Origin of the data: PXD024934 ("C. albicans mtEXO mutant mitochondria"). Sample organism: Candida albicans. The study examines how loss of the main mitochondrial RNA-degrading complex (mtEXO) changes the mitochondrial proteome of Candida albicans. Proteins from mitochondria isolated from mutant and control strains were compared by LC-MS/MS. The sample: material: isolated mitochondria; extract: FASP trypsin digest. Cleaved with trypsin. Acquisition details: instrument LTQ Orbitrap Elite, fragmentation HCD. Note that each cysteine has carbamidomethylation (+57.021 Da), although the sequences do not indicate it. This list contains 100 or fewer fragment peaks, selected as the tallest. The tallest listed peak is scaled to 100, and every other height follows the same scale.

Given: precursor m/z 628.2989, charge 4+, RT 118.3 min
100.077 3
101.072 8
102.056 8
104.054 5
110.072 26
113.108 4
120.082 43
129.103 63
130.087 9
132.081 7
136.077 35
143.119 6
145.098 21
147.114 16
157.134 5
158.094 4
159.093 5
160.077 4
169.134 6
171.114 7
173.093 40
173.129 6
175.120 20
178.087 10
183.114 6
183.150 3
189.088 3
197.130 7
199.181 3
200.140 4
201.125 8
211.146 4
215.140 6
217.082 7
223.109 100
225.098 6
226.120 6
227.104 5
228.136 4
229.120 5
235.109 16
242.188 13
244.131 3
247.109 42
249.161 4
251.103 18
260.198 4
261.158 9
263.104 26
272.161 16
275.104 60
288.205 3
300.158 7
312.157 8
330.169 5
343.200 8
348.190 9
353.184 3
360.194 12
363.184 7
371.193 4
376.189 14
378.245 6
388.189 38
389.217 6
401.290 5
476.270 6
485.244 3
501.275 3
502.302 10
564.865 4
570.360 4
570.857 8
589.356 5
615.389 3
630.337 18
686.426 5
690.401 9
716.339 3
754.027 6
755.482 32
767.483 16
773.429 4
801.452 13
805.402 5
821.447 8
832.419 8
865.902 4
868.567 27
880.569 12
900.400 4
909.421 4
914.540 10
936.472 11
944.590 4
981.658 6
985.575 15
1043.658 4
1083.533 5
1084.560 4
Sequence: SYLSEISHEFFNSHGNEALSNK (prob. 0.90)
Calculated mass: 2509.1510 Da
Error: +6.2 ppm
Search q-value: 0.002
From protein: Protein transport protein SEC22 (SEC22, A0A1D8PSL3)
Taxon: Candida albicans
Observed mass: 2509.166 Da
Peptide ends: one end was not made by the enzyme
Annotation: y1 (147.114), y2 (261.158), y3 (348.190), y8 (832.419), y9^2 (485.244), y15^2 (865.902), y16^2 (909.421), y19^3 (716.339), y20^3 (754.027), b2 (251.103), y1-H2O (129.103), y1-NH3 (130.087), y2-NH3 (244.131), a2 (223.109), int(ALS) (272.161), int(LSE-H2O) (312.157), int(LSE) (330.169), imm(E) (102.056), imm(H) (110.072), imm(F) (120.082), imm(Y) (136.077)